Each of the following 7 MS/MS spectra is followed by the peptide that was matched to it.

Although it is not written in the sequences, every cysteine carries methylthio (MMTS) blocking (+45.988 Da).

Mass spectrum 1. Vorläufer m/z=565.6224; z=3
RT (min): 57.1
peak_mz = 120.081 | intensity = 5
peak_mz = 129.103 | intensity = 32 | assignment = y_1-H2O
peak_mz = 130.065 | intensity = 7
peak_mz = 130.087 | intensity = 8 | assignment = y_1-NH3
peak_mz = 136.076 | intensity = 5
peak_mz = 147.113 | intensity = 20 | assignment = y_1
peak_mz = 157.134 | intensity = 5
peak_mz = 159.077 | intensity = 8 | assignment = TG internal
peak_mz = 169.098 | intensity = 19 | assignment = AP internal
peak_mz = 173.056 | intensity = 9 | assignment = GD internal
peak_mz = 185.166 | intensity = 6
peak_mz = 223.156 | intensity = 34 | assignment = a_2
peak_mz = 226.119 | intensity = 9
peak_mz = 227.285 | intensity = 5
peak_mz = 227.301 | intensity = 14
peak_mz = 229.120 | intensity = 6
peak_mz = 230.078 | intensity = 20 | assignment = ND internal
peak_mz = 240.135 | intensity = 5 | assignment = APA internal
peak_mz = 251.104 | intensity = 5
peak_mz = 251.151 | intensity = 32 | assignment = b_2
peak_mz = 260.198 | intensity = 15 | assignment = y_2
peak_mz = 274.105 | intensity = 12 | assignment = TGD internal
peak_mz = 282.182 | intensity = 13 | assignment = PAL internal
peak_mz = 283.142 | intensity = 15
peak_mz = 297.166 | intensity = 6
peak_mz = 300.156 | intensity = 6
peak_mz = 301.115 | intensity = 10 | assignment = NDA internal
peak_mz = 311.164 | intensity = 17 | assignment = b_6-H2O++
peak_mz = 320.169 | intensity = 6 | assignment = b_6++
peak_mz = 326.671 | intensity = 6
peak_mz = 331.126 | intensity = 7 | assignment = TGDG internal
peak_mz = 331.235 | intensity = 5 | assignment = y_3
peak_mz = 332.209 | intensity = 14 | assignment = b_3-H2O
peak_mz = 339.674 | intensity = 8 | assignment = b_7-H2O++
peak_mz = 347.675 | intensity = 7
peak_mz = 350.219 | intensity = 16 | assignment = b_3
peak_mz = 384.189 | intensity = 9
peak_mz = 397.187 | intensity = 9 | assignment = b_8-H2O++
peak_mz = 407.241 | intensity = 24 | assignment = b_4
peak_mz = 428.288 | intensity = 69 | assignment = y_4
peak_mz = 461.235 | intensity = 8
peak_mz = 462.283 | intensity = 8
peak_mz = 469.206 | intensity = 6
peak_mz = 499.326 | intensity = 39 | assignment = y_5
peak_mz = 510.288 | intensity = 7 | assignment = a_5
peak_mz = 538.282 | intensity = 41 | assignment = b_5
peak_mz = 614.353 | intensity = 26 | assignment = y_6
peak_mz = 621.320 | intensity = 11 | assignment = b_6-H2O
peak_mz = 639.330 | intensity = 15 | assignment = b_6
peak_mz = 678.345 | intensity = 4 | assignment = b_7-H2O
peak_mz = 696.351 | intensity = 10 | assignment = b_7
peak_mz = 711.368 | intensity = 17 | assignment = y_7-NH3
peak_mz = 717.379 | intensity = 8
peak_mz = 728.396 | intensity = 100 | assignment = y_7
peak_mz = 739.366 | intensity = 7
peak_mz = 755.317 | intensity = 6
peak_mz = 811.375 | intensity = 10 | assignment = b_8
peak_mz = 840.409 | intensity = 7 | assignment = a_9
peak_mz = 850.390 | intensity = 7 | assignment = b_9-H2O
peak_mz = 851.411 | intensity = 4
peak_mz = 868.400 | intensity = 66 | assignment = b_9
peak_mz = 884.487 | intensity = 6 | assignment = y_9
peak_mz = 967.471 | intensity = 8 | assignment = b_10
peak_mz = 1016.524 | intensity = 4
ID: HIVGMTGDGVNDAPALK
Posterior probability: 0.99
Next best: none in contention

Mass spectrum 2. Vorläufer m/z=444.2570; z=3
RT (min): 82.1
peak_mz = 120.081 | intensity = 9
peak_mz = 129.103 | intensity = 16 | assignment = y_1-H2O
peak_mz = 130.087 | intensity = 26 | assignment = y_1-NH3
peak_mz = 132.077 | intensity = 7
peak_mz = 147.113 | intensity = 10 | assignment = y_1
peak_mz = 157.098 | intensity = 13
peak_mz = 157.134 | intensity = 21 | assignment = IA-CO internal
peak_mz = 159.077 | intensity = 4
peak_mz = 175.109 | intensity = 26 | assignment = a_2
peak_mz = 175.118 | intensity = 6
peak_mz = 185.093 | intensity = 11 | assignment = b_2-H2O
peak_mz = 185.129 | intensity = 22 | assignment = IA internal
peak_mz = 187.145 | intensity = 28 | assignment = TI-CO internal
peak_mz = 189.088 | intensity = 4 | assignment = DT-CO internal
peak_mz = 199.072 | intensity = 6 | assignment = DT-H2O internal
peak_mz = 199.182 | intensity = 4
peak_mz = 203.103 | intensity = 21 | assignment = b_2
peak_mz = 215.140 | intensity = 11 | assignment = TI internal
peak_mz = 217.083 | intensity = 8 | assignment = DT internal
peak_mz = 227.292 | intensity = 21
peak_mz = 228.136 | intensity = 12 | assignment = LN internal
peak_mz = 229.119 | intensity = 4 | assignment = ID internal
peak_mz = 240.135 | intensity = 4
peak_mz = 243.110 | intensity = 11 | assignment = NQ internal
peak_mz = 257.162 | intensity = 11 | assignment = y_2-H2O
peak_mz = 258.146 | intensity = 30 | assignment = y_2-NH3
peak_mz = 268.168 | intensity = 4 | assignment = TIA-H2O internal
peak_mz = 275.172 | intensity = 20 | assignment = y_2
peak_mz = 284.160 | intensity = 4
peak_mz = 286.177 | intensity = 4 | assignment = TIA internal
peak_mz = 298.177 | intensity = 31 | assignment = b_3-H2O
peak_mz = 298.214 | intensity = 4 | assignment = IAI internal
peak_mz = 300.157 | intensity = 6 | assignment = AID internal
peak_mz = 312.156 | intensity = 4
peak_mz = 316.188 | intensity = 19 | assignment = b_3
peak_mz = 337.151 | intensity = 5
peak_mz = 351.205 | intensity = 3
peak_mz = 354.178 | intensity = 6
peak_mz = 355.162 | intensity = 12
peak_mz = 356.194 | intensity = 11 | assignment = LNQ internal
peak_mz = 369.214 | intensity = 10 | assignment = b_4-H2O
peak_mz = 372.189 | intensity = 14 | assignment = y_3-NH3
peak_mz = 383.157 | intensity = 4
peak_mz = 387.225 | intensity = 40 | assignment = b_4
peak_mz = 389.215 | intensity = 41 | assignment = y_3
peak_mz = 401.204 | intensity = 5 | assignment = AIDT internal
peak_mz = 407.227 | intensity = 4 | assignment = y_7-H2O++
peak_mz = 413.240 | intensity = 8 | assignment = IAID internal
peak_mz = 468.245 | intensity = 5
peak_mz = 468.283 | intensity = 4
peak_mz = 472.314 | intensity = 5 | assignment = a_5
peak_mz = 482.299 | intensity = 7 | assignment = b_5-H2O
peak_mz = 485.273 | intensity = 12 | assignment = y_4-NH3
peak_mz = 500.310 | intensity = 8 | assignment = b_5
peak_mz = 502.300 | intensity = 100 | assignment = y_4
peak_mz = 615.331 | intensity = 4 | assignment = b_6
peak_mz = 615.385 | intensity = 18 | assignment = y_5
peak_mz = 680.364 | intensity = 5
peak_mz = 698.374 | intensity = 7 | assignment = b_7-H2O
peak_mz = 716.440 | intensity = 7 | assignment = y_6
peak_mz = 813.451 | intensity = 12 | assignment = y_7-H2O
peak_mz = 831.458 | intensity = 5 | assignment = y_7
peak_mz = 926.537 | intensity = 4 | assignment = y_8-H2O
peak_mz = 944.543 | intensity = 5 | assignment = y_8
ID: TTIAIDTILNQK
Posterior probability: 0.99
Next best: none in contention

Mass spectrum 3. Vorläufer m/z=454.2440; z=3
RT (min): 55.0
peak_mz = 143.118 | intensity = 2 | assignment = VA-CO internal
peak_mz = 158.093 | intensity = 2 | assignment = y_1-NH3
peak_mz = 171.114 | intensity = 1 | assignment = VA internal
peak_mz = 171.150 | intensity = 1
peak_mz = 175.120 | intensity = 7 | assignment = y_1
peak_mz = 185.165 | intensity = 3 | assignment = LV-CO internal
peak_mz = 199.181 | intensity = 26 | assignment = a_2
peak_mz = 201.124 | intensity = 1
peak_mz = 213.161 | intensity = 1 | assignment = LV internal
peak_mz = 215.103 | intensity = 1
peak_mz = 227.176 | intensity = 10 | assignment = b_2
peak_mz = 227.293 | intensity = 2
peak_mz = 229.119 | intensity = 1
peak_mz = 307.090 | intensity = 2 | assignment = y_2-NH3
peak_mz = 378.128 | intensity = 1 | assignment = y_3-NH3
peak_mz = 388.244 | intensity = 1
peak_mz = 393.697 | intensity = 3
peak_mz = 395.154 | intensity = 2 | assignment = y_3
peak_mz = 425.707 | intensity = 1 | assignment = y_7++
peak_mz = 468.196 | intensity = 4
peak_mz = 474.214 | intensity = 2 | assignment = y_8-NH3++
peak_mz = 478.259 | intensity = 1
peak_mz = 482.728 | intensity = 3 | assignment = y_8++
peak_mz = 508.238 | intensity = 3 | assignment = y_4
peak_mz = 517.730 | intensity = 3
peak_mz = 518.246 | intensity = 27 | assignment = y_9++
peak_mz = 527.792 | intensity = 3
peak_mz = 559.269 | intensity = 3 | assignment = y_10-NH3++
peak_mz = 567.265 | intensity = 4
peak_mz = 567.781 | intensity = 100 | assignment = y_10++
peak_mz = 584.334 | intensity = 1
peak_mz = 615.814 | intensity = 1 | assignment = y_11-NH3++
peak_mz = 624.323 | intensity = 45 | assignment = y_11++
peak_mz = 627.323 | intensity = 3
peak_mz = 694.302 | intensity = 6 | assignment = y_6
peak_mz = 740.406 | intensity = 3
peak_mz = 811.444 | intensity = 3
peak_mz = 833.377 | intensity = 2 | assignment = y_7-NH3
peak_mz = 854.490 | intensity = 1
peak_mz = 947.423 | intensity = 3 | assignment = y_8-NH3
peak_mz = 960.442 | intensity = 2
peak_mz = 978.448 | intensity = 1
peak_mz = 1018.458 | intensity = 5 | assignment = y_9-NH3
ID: ILVANRGEIACR
Posterior probability: 0.99
Next best: none in contention

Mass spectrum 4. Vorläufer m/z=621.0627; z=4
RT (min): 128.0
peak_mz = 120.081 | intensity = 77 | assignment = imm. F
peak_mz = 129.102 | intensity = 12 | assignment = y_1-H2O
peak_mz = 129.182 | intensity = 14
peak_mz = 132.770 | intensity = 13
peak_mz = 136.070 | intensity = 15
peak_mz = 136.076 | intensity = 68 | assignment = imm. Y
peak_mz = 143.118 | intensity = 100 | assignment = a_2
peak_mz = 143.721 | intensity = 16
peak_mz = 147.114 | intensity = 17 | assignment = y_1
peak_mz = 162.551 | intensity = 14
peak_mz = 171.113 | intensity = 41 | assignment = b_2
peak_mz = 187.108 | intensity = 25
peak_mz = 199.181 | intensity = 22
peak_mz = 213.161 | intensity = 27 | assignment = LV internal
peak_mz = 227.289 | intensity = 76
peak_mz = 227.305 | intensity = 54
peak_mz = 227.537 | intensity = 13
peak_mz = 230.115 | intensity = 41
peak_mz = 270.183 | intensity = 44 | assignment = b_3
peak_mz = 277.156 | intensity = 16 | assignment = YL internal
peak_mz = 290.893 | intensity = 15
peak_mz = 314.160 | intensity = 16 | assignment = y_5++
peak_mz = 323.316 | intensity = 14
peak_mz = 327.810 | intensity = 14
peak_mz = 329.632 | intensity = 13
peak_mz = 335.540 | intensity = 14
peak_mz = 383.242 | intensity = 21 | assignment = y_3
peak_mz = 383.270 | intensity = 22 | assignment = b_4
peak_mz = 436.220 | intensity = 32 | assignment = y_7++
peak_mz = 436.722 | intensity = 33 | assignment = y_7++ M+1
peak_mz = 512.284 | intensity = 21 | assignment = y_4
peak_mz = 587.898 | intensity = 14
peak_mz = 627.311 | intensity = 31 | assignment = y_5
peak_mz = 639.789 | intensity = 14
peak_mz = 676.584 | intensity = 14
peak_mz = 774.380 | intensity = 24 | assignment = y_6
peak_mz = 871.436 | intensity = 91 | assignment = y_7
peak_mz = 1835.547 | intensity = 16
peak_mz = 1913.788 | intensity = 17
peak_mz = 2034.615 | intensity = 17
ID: GLVLIAFSQYLQQCPFDEHVK
Posterior probability: 0.90
Next best: none in contention

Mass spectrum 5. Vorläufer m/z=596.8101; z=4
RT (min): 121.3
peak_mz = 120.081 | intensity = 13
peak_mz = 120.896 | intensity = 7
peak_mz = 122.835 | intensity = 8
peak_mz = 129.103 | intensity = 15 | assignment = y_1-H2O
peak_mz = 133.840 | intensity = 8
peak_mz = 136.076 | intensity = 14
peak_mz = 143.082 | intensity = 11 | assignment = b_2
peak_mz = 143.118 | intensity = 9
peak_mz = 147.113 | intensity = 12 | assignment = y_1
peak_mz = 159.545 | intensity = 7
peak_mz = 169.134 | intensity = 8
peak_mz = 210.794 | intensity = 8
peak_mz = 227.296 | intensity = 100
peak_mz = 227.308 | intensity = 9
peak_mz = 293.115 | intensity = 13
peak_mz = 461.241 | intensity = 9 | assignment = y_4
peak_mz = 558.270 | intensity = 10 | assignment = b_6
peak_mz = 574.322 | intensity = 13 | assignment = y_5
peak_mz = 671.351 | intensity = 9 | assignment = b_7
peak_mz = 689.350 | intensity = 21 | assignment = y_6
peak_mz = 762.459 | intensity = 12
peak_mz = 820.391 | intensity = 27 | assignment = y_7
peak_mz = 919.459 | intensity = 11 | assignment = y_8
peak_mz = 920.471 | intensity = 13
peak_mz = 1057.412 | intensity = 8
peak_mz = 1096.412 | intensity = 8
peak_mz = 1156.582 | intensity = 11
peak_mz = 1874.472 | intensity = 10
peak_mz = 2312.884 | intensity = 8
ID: AAGATWIQLDEPVLVMDLEGQK
Posterior probability: 0.90
Next best: none in contention

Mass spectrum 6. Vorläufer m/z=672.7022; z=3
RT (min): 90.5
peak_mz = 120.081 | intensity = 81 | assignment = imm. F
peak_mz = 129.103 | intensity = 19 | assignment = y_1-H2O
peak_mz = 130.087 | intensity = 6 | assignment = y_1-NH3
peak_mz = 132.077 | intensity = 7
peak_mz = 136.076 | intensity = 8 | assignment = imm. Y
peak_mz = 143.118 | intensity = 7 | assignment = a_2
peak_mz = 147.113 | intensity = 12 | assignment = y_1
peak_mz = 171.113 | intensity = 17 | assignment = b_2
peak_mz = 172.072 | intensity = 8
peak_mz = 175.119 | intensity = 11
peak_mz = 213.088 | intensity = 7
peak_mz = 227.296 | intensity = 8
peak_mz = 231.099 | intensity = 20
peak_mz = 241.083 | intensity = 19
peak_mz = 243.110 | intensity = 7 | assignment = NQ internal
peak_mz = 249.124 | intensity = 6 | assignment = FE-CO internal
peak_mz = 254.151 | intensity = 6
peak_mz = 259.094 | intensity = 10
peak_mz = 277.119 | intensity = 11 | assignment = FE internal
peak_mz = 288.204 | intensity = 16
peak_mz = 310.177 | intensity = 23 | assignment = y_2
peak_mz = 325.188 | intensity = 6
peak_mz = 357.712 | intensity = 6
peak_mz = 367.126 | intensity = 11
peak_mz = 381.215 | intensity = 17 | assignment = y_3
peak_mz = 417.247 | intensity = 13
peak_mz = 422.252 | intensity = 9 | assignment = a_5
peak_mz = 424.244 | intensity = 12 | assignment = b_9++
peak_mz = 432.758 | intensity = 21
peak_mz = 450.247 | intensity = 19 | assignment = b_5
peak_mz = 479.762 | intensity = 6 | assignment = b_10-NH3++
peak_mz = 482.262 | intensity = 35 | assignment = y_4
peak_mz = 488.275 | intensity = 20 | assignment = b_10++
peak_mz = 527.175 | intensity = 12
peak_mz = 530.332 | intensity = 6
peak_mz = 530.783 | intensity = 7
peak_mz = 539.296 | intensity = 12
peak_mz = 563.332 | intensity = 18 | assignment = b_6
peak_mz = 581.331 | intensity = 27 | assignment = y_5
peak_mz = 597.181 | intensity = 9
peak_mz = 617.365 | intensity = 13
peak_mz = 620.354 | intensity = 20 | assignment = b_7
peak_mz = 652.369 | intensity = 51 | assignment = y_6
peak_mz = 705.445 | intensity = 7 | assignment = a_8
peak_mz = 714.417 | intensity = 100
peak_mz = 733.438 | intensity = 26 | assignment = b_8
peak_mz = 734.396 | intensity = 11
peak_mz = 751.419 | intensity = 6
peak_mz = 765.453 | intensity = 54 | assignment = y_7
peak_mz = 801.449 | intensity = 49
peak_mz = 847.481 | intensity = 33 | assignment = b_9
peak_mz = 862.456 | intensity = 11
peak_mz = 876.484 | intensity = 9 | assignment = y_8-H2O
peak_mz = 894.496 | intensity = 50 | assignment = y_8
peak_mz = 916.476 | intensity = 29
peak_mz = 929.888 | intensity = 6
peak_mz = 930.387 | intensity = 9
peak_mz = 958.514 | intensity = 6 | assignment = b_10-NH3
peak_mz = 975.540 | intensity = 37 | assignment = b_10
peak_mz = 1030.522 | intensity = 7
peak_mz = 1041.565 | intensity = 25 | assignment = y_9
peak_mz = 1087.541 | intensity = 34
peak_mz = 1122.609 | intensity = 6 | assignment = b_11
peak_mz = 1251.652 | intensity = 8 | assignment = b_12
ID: LGAAHLGLNQFELAVTAYK
Posterior probability: 0.99
Next best: none in contention

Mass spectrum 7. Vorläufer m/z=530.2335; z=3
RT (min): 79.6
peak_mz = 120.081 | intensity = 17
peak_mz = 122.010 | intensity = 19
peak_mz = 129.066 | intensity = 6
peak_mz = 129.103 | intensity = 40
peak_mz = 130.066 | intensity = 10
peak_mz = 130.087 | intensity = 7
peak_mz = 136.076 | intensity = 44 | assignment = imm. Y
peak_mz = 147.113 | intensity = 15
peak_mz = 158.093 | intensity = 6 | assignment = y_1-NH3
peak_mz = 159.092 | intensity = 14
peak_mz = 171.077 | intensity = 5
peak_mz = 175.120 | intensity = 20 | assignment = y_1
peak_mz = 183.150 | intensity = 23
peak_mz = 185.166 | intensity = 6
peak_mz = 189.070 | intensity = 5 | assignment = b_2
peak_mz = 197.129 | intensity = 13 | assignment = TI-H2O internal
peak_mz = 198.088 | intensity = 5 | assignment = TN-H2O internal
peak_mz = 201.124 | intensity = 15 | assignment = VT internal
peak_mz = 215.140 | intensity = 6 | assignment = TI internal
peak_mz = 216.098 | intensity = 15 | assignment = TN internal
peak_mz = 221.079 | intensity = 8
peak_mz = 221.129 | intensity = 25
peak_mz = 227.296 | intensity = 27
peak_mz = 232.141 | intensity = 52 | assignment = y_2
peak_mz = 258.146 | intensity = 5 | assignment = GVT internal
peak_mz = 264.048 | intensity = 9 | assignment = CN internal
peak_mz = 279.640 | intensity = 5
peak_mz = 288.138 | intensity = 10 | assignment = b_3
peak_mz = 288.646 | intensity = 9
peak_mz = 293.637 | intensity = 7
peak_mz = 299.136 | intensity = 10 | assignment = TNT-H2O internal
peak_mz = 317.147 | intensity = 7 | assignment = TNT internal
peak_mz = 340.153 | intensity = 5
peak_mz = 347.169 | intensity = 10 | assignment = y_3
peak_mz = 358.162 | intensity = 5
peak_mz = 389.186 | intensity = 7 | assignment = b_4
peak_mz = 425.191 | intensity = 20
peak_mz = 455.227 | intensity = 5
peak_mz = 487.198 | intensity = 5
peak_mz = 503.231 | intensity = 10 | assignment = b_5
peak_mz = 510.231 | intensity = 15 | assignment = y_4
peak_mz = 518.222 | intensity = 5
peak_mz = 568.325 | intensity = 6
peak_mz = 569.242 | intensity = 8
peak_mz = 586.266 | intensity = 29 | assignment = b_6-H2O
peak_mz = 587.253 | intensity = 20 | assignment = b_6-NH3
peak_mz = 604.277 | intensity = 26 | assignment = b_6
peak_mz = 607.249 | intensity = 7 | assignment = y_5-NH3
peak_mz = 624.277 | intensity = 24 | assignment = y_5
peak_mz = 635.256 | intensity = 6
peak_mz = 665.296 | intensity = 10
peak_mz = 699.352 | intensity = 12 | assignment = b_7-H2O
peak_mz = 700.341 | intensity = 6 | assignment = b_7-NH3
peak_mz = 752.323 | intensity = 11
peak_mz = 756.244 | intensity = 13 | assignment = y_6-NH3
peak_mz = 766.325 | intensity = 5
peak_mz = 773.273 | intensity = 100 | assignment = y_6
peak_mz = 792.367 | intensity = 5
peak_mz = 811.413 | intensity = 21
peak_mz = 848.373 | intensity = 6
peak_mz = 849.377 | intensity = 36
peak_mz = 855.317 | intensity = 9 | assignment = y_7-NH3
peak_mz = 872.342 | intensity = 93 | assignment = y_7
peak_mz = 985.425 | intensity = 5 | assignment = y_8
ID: MGVTNTIVCNYDGR
Posterior probability: 0.99
Next best: none in contention

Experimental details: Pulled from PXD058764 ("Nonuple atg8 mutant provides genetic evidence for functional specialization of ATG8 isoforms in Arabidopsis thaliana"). Species of origin: Arabidopsis thaliana. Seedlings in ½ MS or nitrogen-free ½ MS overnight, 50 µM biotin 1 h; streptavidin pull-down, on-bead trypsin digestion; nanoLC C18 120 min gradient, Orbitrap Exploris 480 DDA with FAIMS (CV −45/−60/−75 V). Experimental condition: strain: Col-0; material: seedlings, 7-day-old; extract: streptavidin pull-down of biotinylated proteins, on-bead trypsin digest. For digestion, trypsin was used. Note that the data were acquired on Orbitrap Exploris 480 with HCD fragmentation.